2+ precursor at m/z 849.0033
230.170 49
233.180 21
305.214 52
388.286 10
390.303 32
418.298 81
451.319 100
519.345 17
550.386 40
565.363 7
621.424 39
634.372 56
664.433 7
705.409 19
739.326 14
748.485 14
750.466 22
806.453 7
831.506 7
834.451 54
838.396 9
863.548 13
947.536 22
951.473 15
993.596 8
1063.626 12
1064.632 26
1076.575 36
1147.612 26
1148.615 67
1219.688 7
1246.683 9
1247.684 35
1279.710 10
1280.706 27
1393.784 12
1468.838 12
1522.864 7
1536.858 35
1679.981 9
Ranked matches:
1) (tmtpro)-ITDAELEAVK(tmtpro) (confident, 99%)
Modified residues: a TMTpro tag on the N-terminus and a TMTpro tag on K10 | Precursor error: +1.0 ppm | Explained intensity: 62% | Cleavages seen: 9 of 9 | Protein match: Solute carrier family 12 member 1 (Slc12a1, P55014) | Precursor neutral mass: 1695.992 Da | Residues the ladder does not order: none
Annotation:
230.170 49 none
233.180 21 none
305.214 52 cleaved tag
388.286 10 none
390.303 32 a1+
418.298 81 b1+
451.319 100 y1+
519.345 17 b2+
550.386 40 y2+
565.363 7 none
621.424 39 y3+
634.372 56 b3+
664.433 7 none
705.409 19 b4+
739.326 14 none
748.485 14 none
750.466 22 y4+
806.453 7 a5+
831.506 7 none
834.451 54 b5+
838.396 9 none
863.548 13 y5+
947.536 22 b6+
951.473 15 none
993.596 8 none
1063.626 12 y7+
1064.632 26 none
1076.575 36 b7+
1147.612 26 b8+
1148.615 67 none
1219.688 7 none
1246.683 9 b9+
1247.684 35 none
1279.710 10 y9+
1280.706 27 none
1393.784 12 none
1468.838 12 none
1522.864 7 none
1536.858 35 none
1679.981 9 none

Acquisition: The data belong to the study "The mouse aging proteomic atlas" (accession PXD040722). Material from Mus musculus was analysed. The sample: strain: C57BL/6J; genotype: wild type; mixed in run: ages 6, 15, 24 and 30 months. Proteolysis was carried out with trypsin. The instrument used was Orbitrap Fusion Lumos.